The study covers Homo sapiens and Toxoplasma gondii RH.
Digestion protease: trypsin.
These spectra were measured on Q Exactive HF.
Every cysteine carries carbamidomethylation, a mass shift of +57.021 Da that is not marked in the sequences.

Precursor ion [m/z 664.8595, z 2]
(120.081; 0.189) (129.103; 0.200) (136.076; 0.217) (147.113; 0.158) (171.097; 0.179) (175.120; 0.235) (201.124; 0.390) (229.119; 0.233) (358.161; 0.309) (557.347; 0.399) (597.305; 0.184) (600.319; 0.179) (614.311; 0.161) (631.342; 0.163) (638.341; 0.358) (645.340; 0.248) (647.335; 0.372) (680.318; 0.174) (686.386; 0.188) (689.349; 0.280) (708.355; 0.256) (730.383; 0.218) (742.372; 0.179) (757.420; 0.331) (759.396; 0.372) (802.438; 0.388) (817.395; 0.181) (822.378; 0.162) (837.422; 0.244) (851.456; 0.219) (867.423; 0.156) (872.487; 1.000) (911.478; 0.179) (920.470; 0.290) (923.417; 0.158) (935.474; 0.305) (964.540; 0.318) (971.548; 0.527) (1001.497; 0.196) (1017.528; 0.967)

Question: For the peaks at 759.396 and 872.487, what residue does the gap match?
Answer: It works out to 113.091, which fits leucine or isoleucine (L/I) (residue mass 113.084).

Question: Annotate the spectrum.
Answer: y1+ +K 147.113; y5+ 631.342; y6+ +Q 759.396; y7+ +L 872.487; y8+ +V 971.548; b2+ +DL 229.119; b3+ +E 358.161; y1-H2O+ 129.103; y5-NH3+ 614.311; y6-NH3+ 742.372; a2+ 201.124

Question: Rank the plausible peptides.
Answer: DLEVLQDQLQK [0.99]

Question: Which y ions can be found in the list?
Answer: y1, y5, y6, y7 and y8.

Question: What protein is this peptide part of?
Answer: Uncharacterized protein (BN1205_057920, B9QJ77, Toxoplasma gondii), residues 897 to 907.